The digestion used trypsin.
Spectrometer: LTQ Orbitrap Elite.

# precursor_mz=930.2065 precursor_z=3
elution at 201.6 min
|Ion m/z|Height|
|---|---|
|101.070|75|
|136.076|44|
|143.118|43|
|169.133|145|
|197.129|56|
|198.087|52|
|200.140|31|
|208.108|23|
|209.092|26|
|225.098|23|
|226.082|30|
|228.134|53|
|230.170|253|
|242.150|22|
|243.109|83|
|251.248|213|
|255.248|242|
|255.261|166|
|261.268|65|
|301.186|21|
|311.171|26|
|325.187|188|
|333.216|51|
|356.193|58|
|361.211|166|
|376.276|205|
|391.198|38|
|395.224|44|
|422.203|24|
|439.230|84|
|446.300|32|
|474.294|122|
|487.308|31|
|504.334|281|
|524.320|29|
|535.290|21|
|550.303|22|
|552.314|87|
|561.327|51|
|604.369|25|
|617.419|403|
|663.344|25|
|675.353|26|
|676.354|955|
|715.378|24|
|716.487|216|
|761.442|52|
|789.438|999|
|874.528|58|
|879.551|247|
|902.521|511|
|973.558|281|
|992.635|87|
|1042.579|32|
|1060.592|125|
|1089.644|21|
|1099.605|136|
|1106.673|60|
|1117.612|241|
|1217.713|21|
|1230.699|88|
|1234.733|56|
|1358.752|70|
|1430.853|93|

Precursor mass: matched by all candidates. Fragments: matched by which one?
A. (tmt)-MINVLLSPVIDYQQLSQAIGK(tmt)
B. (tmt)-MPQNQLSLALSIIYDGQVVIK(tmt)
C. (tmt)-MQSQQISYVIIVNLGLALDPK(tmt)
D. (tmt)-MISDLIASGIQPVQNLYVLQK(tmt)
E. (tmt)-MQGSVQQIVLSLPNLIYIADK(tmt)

Answer: D
Number of matched b and y ions: 4 for A, 2 for B, 2 for C, 20 for D and 2 for E.

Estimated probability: 0.99
What each peak is: y1 at 376.276 | y2 at 504.334 | y3 at 617.419 | y4 at 716.487 | y5 at 879.551 | y6 at 992.635 | y7 at 1106.673 | y8 at 1234.733 | y10 at 1430.853 | b1 at 361.211 | b2 at 474.294 | b3 at 561.327 | b4 at 676.354 | b5 at 789.438 | b6 at 902.521 | b7 at 973.558 | b8 at 1060.592 | b9 at 1117.612 | b10 at 1230.699 | b11 at 1358.752 | y2-17 at 487.308 | y7-17 at 1089.644 | y8-17 at 1217.713 | b8-18 at 1042.579 | b9-18 at 1099.605 | a1 at 333.216 | a2 at 446.300 | a5 at 761.442 | a6 at 874.528 | internal PV-28 at 169.133 | internal PV at 197.129 | internal VQ-28 at 200.140 | internal VQ at 228.134 | internal IQ at 242.150 | internal QN at 243.109 | internal QPV at 325.187 | internal QNL at 356.193 | internal NLY at 391.198 | internal PVQN at 439.230 | internal PVQNL at 552.314 | internal PVQNLY at 715.378 | Q immonium at 101.070 | Y immonium at 136.076 | intact tag at 230.170